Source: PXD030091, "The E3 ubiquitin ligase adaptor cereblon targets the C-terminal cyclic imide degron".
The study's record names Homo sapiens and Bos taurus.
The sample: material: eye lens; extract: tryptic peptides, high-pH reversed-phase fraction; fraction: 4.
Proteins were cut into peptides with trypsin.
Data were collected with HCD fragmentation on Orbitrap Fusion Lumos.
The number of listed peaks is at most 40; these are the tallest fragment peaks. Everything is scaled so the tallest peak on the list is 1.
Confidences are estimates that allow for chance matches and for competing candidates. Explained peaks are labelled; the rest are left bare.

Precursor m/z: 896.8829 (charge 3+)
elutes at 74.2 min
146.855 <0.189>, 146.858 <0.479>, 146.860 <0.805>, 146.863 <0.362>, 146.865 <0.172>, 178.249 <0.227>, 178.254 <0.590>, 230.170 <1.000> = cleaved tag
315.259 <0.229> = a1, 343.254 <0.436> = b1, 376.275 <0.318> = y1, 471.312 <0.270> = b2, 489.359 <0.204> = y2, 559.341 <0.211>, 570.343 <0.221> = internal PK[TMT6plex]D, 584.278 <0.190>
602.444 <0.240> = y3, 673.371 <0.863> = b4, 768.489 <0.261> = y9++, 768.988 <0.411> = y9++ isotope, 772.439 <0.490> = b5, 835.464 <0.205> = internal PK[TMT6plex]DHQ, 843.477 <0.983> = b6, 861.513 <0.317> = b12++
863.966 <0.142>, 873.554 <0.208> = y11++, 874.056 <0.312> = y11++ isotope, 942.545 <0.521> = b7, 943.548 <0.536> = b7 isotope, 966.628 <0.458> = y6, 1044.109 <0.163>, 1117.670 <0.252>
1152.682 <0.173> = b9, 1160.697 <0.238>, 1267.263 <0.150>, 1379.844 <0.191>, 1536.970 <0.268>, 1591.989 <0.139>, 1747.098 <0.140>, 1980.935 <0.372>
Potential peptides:
1) [TMT6plex]-LQSDVAVPIPK[TMT6plex]DHQVLIK[TMT6plex] selected as M+1 (0.85)
2) something unlisted (0.15)
Modified residues: a TMT 6/10/11-plex tag on the N-terminus, a TMT 6/10/11-plex tag on K11 and a TMT 6/10/11-plex tag on K18 | Formula: C115[13C]12H214N27[15N]3O32 | Monoisotopic mass: 2686.6354 Da | Protein match: Zeta-crystallin (CRYZ, O97764)